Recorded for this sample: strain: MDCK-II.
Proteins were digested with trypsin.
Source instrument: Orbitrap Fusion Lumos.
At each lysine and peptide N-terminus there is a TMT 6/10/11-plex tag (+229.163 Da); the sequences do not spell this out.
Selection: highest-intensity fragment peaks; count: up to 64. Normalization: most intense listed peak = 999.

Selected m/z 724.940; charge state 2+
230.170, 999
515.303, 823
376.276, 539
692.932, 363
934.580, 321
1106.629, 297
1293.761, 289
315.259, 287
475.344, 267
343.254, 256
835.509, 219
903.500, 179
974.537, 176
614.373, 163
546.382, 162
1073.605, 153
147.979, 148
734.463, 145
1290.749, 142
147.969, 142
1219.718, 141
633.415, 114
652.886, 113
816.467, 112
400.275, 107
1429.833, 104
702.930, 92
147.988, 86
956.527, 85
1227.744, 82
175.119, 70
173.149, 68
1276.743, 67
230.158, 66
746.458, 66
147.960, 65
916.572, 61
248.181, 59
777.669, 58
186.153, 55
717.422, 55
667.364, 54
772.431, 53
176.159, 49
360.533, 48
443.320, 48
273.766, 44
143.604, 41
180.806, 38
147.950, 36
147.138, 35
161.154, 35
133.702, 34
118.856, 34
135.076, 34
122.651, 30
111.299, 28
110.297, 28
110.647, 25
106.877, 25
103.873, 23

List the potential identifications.
IGDVTTSAVK, 99%

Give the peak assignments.
m/z 376.276: y1
m/z 475.344: y2
m/z 546.382: y3
m/z 633.415: y4
m/z 734.463: y5
m/z 835.509: y6
m/z 934.580: y7
m/z 1106.629: y9
m/z 343.254: b1
m/z 400.275: b2
m/z 515.303: b3
m/z 614.373: b4
m/z 816.467: b6
m/z 903.500: b7
m/z 974.537: b8
m/z 1073.605: b9
m/z 916.572: y7-H2O
m/z 956.527: b8-H2O
m/z 315.259: a1
m/z 230.170: whole tag

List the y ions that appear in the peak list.
y1, y2, y3, y4, y5, y6, y7 and y9.

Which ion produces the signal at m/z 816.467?
At m/z 816.467 the ion is b6, which denotes the first 6 residues (IGDVTT), charge 1+.

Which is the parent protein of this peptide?
YTH domain-containing family protein (YTHDF1, A0A8C0RR88), residues 192 to 201 (shared; other genes: 3).